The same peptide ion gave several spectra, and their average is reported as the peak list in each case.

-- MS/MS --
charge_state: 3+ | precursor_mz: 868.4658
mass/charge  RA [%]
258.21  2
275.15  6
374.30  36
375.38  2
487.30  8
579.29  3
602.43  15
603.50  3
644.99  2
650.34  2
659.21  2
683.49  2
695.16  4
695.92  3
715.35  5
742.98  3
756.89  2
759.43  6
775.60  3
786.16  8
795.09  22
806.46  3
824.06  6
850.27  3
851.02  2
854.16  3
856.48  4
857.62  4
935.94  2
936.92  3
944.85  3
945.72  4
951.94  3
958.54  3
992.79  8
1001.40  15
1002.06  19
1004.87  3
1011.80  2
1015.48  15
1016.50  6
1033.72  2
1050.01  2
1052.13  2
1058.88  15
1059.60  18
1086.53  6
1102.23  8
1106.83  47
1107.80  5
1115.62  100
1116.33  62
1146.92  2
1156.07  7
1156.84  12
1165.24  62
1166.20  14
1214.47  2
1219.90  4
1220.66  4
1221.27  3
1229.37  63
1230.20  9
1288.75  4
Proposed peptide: DVNHLPVTLLWTQAGDQLDIVQK
ID confidence: very strong
Formula: C117H187N31O36; Calculated mass: 2602.3755 Da; Order not shown by the fragments: D1-L5, P6-W11, D16-Q17
Peak labels: y2-NH3 (258.21); y2 (275.15); y3 (374.30); y3 iso1 (375.38); y4 (487.30); b5 (579.29); y5 (602.43); y5 iso1 (603.50); b11^2 (644.99); y6 (715.35); b14^2 (795.09); y8 (958.54); b18^2 (1001.40); y9 (1015.48); y9 iso1 (1016.50); b19^2 (1058.88); y10 (1086.53); b20-H2O^2 (1106.83); b20^2 (1115.62); b21^2 (1165.24); y11 (1214.47); b22^2 (1229.37); b11 (1288.75)

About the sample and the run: The analysed material came from Plasmodium falciparum. The data were collected using CID fragmentation. Fragment masses are of low resolution, good to about 0.5 m/z.